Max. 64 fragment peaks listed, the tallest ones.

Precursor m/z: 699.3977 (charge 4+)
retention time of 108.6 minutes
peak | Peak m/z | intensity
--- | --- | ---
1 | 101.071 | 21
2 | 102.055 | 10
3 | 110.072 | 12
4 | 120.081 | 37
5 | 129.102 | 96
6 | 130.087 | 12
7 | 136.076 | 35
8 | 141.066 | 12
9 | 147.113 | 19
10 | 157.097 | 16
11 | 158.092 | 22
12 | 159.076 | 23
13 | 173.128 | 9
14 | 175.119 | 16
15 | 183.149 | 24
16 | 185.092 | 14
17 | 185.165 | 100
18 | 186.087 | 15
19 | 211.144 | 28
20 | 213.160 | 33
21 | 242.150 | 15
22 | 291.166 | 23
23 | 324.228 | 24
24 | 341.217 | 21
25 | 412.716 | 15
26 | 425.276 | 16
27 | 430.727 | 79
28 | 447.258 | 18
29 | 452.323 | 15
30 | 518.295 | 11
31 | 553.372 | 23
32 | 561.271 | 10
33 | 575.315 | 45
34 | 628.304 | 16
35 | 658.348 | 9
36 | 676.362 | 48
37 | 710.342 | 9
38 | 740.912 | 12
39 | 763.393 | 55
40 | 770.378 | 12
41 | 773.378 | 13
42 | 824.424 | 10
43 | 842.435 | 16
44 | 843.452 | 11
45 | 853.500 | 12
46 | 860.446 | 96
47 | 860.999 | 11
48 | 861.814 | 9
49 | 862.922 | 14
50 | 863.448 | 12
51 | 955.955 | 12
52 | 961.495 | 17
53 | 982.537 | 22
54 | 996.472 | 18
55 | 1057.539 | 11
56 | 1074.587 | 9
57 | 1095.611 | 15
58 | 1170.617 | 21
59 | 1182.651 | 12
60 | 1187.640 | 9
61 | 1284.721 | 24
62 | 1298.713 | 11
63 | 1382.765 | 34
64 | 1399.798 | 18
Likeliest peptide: VIQLNREELSSLKPILTPSTGAGVGSK
Probability correct: 99%
Mods: none; Monoisotopic mass: 2793.5600 Da; Mass error: +0.6 ppm; Cleavages seen: 18 of 26; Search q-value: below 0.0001; Protein match: Collagen alpha-3(VI) chain (Col6a3, E9PWQ3); Taxon: Mus musculus; Order not shown by the fragments: V1-I2, L4-E7, S11-L12, P14-I15, G23-V24, G25-S26
Fragment matches:
147.113 y1
291.166 y3
447.258 y5
518.295 y6
575.315 y7
676.362 y8
763.393 y9
860.446 y10
430.727 y10++
961.495 y11
1074.587 y12
1284.721 y14
213.160 b2
341.217 b3
853.500 b7
982.537 b8
1095.611 b9
1182.651 b10
1382.765 b12
860.999 b15++
129.102 y1-H2O
130.087 y1-NH3
658.348 y8-H2O
842.435 y10-H2O
1057.539 y12-NH3
1170.617 y13-NH3
185.165 a2
141.066 int(TG-H2O)
157.097 int(GV)
159.076 int(TG)
183.149 int(PI-CO)
185.092 int(PS)
186.087 int(GAG)
211.144 int(PI)
242.150 int(IQ)
324.228 int(PIL)
425.276 int(PILT)
452.323 int(LKPI)
101.071 imm Q
102.055 imm E

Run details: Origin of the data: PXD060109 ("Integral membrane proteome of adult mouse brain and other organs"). Taxonomy: Mus musculus. Cleaved with trypsin.